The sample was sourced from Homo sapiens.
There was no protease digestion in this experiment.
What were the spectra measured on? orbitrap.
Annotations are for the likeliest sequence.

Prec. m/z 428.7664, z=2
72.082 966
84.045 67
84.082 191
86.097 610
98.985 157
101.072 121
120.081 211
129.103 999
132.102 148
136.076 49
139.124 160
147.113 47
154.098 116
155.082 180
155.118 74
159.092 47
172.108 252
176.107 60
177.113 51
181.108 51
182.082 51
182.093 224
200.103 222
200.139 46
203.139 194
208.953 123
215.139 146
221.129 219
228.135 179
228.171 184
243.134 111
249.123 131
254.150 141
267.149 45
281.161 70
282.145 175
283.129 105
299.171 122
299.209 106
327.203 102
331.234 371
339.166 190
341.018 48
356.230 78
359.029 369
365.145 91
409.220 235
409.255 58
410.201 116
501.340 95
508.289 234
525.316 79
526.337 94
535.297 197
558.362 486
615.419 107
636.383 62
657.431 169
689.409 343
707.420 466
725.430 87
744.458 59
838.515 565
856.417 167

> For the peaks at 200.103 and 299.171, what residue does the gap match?
The separation is 99.068, consistent with valine (V) at residue mass 99.068.

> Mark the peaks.
m/z 132.102: y(1)+ +L
m/z 203.139: y(2)+ +A
m/z 331.234: y(3)+ +K
m/z 501.340: y(5)+ +AV
m/z 558.362: y(6)+ +G
m/z 657.431: y(7)+ +V
m/z 200.103: b(2)+ +QA
m/z 299.171: b(3)+ +V
m/z 725.430: b(8)+
m/z 182.093: b(2)-H2O+
m/z 281.161: b(3)-H2O+
m/z 282.145: b(3)-NH3+
m/z 339.166: b(4)-NH3+
m/z 409.220: b(5)-H2O+
m/z 410.201: b(5)-NH3+
m/z 508.289: b(6)-H2O+
m/z 636.383: b(7)-H2O+
m/z 707.420: b(8)-H2O+
m/z 101.072: a(1)+
m/z 172.108: a(2)+
m/z 200.139: internal KA
m/z 228.135: internal AVG
m/z 228.171: internal VK
m/z 299.209: internal AVK
m/z 327.203: internal VGAV
m/z 356.230: internal GAVK
m/z 72.082: imm V
m/z 84.045: imm Q-NH3
m/z 84.082: imm K-NH3
m/z 86.097: imm L/I

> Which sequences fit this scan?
{"QAVGAVKAL": "almost certain"}

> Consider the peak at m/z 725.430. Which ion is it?
m/z: 725.430 | Ion: b(8)+ | Description: the first 8 residues (QAVGAVKA), charge 1+

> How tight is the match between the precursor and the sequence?
+0.5 ppm, based on a calculated m/z of 428.7662.